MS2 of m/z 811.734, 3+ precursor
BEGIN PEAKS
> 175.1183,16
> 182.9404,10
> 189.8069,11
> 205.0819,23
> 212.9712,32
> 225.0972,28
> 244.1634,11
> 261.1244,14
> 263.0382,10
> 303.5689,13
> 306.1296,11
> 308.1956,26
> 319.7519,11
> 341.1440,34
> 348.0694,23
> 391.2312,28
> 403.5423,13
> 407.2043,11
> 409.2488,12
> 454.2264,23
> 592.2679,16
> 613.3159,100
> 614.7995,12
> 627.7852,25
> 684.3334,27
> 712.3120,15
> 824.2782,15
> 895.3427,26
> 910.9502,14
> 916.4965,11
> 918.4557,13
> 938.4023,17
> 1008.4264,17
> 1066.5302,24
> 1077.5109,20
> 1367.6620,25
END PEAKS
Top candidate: SHC[+71.0371]IAEVEKDAIPENLPPLTAD (good)
Explained intensity: 53%
Cleavages seen: 8 of 21
From protein: Albumin (ALB, P02769)
Protein positions: 310-331
Organism: Bos taurus
Peptide ends: one end was not made by the enzyme
Residues the ladder does not order: S1-H2, C3-E6, V7-D10, P13-L16, P17-L19, A21-D22
Fragment ions:
- y6, 613.3159
- internal PEN, 341.1440
- b2, 225.0972
- b12^2, 684.3334
- internal LPP, 308.1956
- b12, 1367.6620
- b11^2, 627.7852
- y10, 1066.5302
- y2, 205.0819
- internal IPEN, 454.2264
- b10^2, 592.2679
- b6, 712.3120
- b16^2, 910.9502
- y3, 306.1296

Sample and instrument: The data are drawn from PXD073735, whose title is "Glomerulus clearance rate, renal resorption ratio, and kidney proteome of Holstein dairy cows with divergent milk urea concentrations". The material is from Bos taurus. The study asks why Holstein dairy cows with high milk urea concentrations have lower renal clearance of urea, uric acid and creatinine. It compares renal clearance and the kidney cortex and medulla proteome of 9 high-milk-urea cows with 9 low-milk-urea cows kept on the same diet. Conditions of this sample: strain: German Holstein; material: kidney cortex and medulla; medium: total mixed ration, 15% crude protein. Digestion was done with trypsin. The measurements were made on Q Exactive HF.